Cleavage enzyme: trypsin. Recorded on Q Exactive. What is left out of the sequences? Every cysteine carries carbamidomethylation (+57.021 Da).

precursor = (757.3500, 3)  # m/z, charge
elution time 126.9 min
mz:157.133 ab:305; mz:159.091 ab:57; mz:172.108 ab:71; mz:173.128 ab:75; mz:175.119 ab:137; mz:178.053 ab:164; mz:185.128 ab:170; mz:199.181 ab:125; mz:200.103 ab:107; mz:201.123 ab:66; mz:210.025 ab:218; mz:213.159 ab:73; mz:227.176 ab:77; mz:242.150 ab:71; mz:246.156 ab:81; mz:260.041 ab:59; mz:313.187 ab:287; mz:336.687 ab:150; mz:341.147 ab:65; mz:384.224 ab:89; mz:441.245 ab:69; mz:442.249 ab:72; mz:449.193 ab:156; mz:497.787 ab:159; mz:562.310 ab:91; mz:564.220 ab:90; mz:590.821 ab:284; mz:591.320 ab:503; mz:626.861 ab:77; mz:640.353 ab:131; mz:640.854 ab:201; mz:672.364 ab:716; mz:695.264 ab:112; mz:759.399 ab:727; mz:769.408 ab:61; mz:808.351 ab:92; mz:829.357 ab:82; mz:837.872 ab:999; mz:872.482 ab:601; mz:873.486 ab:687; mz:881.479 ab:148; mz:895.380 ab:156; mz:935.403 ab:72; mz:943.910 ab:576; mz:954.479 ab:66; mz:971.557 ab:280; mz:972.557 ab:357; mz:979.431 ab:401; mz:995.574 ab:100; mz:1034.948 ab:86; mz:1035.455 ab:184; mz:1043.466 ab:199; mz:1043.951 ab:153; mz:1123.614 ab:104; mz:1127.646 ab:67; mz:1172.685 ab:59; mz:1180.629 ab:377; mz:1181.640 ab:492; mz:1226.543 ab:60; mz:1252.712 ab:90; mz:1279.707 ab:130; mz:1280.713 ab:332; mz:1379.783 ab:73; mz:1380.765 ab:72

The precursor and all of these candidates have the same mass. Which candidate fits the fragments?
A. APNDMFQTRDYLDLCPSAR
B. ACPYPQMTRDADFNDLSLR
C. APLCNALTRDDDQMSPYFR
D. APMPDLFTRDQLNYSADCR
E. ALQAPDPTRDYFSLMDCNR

Chosen: E (ALQAPDPTRDYFSLMDCNR).

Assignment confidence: very strong
Ion assignments: y13++ at 837.872; y15++ at 943.910; y16++ at 979.431; a2+ at 157.133; b3+ at 313.187; y17++ at 1043.466; y17-NH3++ M+1 at 1035.455; b2+ at 185.128; y3+ at 449.193; y7+ at 895.380; y1+ at 175.119; y5+ at 695.264; y6+ at 808.351; y4+ at 564.220; b4+ at 384.224; y17-NH3++ at 1034.948; y13-NH3++ at 829.357; y15-NH3++ at 935.403